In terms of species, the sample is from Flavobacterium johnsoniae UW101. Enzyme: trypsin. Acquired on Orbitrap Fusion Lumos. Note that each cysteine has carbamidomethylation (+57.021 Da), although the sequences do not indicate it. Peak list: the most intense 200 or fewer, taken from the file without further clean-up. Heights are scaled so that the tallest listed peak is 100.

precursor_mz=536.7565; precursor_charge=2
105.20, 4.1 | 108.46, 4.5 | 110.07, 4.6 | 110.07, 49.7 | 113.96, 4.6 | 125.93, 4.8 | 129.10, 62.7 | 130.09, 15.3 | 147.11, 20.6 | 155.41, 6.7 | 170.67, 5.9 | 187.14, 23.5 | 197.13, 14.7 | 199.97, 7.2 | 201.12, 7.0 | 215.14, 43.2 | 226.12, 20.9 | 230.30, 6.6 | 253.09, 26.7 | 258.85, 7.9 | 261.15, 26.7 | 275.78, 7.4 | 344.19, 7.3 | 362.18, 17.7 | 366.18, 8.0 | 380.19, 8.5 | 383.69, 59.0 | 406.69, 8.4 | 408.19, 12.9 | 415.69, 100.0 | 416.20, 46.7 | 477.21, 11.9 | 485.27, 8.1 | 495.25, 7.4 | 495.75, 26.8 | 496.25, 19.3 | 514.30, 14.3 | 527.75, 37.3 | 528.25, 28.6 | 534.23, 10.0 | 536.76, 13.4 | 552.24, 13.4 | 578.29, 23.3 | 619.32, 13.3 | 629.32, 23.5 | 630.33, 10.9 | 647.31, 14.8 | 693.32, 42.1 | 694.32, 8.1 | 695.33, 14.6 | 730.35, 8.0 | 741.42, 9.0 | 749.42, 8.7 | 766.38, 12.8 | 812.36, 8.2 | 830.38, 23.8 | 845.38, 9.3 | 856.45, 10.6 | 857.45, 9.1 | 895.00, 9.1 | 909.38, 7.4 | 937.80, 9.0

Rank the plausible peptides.
ELHDGIM[Oxidation]NK
How sure: 99%

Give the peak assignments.
110.07: imm(H)
129.10: y1-H2O
130.09: y1-NH3
147.11: y1
215.14: a2
253.09: internal HD
261.15: y2
344.19: y3-CH4SO
362.18: b3-H2O
366.18: internal LHD
380.19: b3
383.69: y7-CH4SO++
408.19: y3
415.69: y7++
416.20: y7++ isotope
477.21: b4-H2O
514.30: y5-CH4SO
527.75: precursor-H2O++
528.25: precursor-H2O++ isotope
534.23: b5-H2O
536.76: precursor++
552.24: b5
578.29: y5
629.32: y6-CH4SO
630.33: y6-CH4SO isotope
647.31: b6-H2O
693.32: y6
694.32: y6 isotope
766.38: y7-CH4SO
812.36: b7
830.38: y7
909.38: b8-NH3

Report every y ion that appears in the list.
y1, y2, y3, y5, y6 and y7.

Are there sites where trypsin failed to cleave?
No site was missed.

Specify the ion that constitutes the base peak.
The ion observed at m/z 415.69 is y7++. It represents the last 7 residues (HDGIMNK), charge 2+.

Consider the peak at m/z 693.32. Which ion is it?
The peak at m/z 693.32 belongs to y6, i.e. the last 6 residues (DGIMNK), charge 1+.